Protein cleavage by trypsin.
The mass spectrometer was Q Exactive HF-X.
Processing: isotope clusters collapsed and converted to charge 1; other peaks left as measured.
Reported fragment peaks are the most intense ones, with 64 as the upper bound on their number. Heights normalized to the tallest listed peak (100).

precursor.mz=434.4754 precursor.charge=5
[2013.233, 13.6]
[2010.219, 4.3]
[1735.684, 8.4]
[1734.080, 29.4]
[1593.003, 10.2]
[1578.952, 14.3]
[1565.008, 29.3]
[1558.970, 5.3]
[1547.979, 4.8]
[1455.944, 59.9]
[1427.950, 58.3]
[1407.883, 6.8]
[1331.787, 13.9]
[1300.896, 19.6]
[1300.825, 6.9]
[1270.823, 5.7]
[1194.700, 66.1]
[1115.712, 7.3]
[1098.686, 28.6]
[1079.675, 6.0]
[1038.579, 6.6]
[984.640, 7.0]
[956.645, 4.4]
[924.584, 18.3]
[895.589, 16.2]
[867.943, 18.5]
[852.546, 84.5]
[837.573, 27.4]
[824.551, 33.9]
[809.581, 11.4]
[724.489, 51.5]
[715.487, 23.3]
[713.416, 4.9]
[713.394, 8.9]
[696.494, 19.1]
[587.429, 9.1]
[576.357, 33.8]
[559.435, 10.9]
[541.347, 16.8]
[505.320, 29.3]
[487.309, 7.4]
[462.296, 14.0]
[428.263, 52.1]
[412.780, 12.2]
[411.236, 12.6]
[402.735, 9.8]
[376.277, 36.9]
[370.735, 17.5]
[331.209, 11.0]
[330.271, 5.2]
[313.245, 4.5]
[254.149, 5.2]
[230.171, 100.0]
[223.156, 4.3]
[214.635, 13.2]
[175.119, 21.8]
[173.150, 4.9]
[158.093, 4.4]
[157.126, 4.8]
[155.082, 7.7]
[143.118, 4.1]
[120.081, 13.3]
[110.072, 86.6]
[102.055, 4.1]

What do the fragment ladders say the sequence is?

The precursor appears at m/z 434.4754 with charge 5+; its neutral mass is 2167.341 Da.

y series, reading in from the C-terminus, initial value water plus a proton (19.018):
y1 376.277: +357.259 = K(+229.16)
y2 505.320: +129.043 = E
y3 576.357: +71.037 = A
y4 713.416: +137.059 = H
y ion 1331.787: +618.371 = an unread stretch
The gap from the last y ion to the whole peptide (MH+) is 836.56, which corresponds to an unread stretch

b fragments, read from the N-terminus, starting with one proton (1.007):
b1 587.429: +586.422 = K(+229.16) with the terminal +229.16
b2 724.489: +137.060 = H
b3 837.573: +113.084 = L/I
b4 984.640: +147.067 = F
b5 1098.686: +114.046 = N
b6 1455.944: +357.258 = K(+229.16)
b7 1593.003: +137.059 = H
Gap between the last b ion and the whole peptide (MH+, less water): 557.33 = an unread stretch

It matches [TMT6plex]-K[TMT6plex]HIFNK[TMT6plex]HAEK[TMT6plex], which is 2167.340 Da by calculation. The masses do not tell L from I, so that choice is not read from the ladders.

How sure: 99%
Explained peaks:
102.06	immonium E
110.07	immonium H
120.08	immonium F
230.17	whole tag
376.28	y1
487.31	y2-H2O
505.32	y2
559.44	a1
576.36	y3
587.43	b1
696.49	a2
713.42	y4
724.49	b2
809.58	a3
837.57	b3
956.65	a4
984.64	b4
1098.69	b5
1331.79	y7
1427.95	a6
1455.94	b6
1565.01	a7
1593.00	b7